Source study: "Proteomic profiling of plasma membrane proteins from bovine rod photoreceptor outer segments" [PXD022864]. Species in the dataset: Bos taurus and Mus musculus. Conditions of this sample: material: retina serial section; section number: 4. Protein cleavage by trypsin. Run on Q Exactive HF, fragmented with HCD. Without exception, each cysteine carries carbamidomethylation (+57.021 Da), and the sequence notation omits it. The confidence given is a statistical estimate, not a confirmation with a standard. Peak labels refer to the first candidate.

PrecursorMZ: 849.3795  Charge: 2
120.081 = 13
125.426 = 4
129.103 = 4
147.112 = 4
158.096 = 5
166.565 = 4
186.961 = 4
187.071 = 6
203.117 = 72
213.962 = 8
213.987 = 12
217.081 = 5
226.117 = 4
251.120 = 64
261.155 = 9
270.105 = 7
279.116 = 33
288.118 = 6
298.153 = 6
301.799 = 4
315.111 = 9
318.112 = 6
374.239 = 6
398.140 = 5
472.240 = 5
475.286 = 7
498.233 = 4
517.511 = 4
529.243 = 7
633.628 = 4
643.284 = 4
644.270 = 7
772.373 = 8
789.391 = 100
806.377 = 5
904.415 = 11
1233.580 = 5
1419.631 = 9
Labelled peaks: {"y1": 147.112, "y2": 261.155, "y3": 374.239, "y4": 475.286, "y7": 789.391, "y8": 904.415, "y11": 1233.580, "y13": 1419.631, "b2": 279.116, "y1-H2O": 129.103, "a2": 251.120, "int AD": 187.071, "int DT": 217.081, "int DPG": 270.105, "int ADT": 288.118, "int PGC": 315.111, "int MAD": 318.112, "int PGCTL": 529.243, "int PGCTLN": 643.284, "imm F": 120.081}
Ranking:
1) FMADTDLDPGCTLNK: 0.99
Modified residues: only the fixed ones
Molecular formula: C71H112N18O26S2
Precursor error: +0.5 ppm
Matched intensity: 66%
Cleavages seen: 8 of 14
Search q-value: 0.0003
Protein: Threonine--tRNA ligase 1, cytoplasmic (Tars1, Q9D0R2)
Protein's organism: Mus musculus
Neutral mass: 1696.744 Da